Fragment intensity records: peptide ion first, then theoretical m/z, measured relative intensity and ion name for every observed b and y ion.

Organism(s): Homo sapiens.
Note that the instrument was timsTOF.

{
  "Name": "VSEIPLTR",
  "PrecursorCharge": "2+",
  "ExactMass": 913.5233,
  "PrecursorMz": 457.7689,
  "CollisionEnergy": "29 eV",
  "peaks": [[316.150, 34, "b3"], [389.251, 47, "y3"], [486.303, 100, "y4"], [599.388, 78, "y5"], [728.430, 45, "y6"], [815.462, 39, "y7"]]
}

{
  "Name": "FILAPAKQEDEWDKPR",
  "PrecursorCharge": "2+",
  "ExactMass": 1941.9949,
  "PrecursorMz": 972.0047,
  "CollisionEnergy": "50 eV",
  "peaks": [[272.172, 90, "y2"], [374.244, 100, "b3"], [400.267, 99, "y3"], [445.281, 62, "b4"], [613.371, 29, "b6"], [741.466, 71, "b7"], [830.416, 96, "y6"], [945.442, 94, "y7"], [1113.594, 64, "b10"], [1242.636, 48, "b11"], [1401.676, 67, "y11"], [1498.729, 57, "y12"]]
}

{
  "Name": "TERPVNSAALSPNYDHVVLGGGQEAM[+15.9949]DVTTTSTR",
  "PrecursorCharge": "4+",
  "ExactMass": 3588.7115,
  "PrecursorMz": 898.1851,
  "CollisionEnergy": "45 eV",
  "peaks": [[363.199, 31, "y3"], [387.199, 36, "b3"], [428.220, 53, "b8²⁺"], [463.738, 46, "b9²⁺"], [464.246, 55, "y4"], [549.758, 64, "y10²⁺"], [565.294, 35, "y5"], [666.342, 41, "y6"], [669.344, 35, "b13²⁺"], [697.363, 37, "b6"], [765.410, 30, "y7"], [784.395, 35, "b7"], [808.389, 48, "b15²⁺"], [820.383, 24, "y16²⁺"], [869.917, 54, "y17²⁺"], [876.919, 30, "b16²⁺"], [880.437, 31, "y8"], [926.453, 100, "b17²⁺"], [926.469, 63, "b9"], [975.987, 89, "b18²⁺"], [1027.472, 44, "y9"], [1032.529, 60, "b19²⁺"], [1039.553, 8, "b10"], [1061.040, 55, "b20²⁺"], [1118.061, 63, "b22²⁺"], [1126.585, 21, "b11"], [1182.091, 26, "b23²⁺"], [1232.574, 30, "y23²⁺"], [1246.612, 24, "b24²⁺"]]
}

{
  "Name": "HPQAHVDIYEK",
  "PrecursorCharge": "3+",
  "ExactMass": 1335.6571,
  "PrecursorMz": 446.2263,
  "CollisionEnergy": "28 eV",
  "peaks": [[276.155, 41, "y2"], [335.675, 48, "b6²⁺"], [363.178, 18, "b3"], [393.188, 73, "b7²⁺"], [434.215, 51, "b4"], [439.219, 67, "y3"], [452.232, 84, "y7²⁺"], [487.751, 35, "y8²⁺"], [552.303, 29, "y4"], [571.274, 100, "b5"], [595.783, 14, "b10²⁺"], [600.306, 60, "y10²⁺"], [667.330, 44, "y5"], [766.398, 22, "y6"], [785.369, 29, "b7"], [898.453, 46, "b8"], [974.494, 45, "y8"]]
}

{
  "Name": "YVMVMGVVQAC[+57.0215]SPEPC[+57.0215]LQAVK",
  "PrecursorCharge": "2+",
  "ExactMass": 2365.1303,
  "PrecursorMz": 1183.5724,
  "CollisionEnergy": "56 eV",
  "peaks": [[246.181, 94, "y2"], [263.139, 63, "b2"], [394.180, 65, "b3"], [445.277, 48, "y4"], [493.248, 33, "b4"], [624.288, 17, "b5"], [681.310, 46, "b6"], [780.378, 23, "b7"], [815.444, 100, "y7"], [879.447, 7, "b8"], [1128.572, 56, "y10"], [1288.602, 56, "y11"], [1359.640, 44, "y12"], [1487.698, 51, "y13"]]
}

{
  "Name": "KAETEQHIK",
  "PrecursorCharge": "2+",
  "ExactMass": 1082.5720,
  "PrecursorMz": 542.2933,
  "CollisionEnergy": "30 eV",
  "peaks": [[397.256, 83, "y3"], [430.230, 76, "b4"], [525.314, 96, "y4"], [687.331, 73, "b6"], [755.405, 93, "y6"], [884.447, 52, "y7"], [937.474, 93, "b8"], [955.484, 100, "y8"]]
}

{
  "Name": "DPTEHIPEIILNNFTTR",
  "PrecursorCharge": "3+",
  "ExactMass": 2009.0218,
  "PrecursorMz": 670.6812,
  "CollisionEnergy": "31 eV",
  "peaks": [[276.167, 81, "y2"], [516.753, 84, "b9²⁺"], [524.283, 100, "y4"], [580.236, 64, "b5"], [638.326, 43, "y5"], [659.362, 31, "y11²⁺"], [693.320, 61, "b6"], [752.369, 67, "y6"], [865.453, 29, "y7"], [919.416, 73, "b8"], [1032.500, 95, "b9"], [1145.584, 99, "b10"]]
}

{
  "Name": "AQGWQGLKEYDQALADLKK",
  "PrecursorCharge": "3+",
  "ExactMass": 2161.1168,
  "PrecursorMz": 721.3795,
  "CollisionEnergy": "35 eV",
  "peaks": [[257.124, 41, "b3"], [388.292, 55, "y3"], [574.356, 40, "y5"], [628.284, 40, "b6"], [687.440, 49, "y6"], [758.477, 42, "y7"], [796.438, 49, "y14²⁺"], [860.467, 100, "y15²⁺"], [869.463, 54, "b8"], [886.536, 67, "y8"], [953.507, 49, "y16²⁺"], [982.018, 29, "y17²⁺"], [1001.563, 31, "y9"], [1293.668, 33, "y11"]]
}

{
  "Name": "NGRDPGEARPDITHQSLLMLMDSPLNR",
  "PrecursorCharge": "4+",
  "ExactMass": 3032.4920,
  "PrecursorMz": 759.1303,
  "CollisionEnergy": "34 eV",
  "peaks": [[289.162, 47, "y2"], [473.245, 65, "y8²⁺"], [499.299, 90, "y4"], [538.765, 45, "y9²⁺"], [540.253, 65, "b5"], [586.331, 82, "y5"], [595.307, 100, "y10²⁺"], [701.358, 96, "y6"], [759.394, 65, "y13²⁺"], [797.354, 37, "b8"], [832.398, 100, "y7"], [934.990, 35, "y16²⁺"], [945.482, 47, "y8"], [1076.523, 68, "y9"], [1189.607, 7, "y10"], [1302.691, 15, "y11"]]
}

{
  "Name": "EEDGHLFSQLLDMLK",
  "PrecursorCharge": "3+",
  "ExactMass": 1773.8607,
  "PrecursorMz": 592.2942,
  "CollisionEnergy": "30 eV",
  "peaks": [[391.237, 71, "y3"], [506.264, 88, "y4"], [568.200, 70, "b5"], [619.348, 100, "y5"], [732.432, 62, "y6"], [915.384, 14, "b8"], [1043.443, 14, "b9"]]
}

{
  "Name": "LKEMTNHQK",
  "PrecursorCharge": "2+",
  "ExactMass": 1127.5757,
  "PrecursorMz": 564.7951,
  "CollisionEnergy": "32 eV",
  "peaks": [[412.230, 35, "y3"], [502.269, 100, "b4"], [526.273, 34, "y4"], [603.317, 47, "b5"], [627.321, 68, "y5"], [717.360, 17, "b6"], [758.361, 25, "y6"], [854.419, 24, "b7"], [887.404, 94, "y7"], [1015.499, 13, "y8"]]
}

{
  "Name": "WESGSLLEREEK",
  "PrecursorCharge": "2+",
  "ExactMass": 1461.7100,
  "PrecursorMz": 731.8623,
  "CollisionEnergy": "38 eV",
  "peaks": [[405.198, 100, "y3"], [561.299, 57, "y4"], [690.342, 21, "y5"], [803.426, 81, "y6"], [902.425, 9, "b8"], [916.510, 21, "y7"], [1003.542, 51, "y8"], [1058.526, 50, "b9"], [1060.563, 34, "y9"], [1147.595, 70, "y10"], [1187.569, 66, "b10"], [1276.638, 38, "y11"]]
}

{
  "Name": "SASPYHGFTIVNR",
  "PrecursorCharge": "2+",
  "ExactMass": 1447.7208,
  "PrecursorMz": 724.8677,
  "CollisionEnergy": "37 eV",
  "peaks": [[289.162, 37, "y2"], [602.362, 22, "y5"], [643.283, 28, "b6"], [700.305, 4, "b7"], [749.430, 27, "y6"], [806.452, 100, "y7"], [847.373, 21, "b8"], [943.511, 26, "y8"], [1061.505, 31, "b10"], [1106.574, 27, "y9"], [1203.627, 46, "y10"]]
}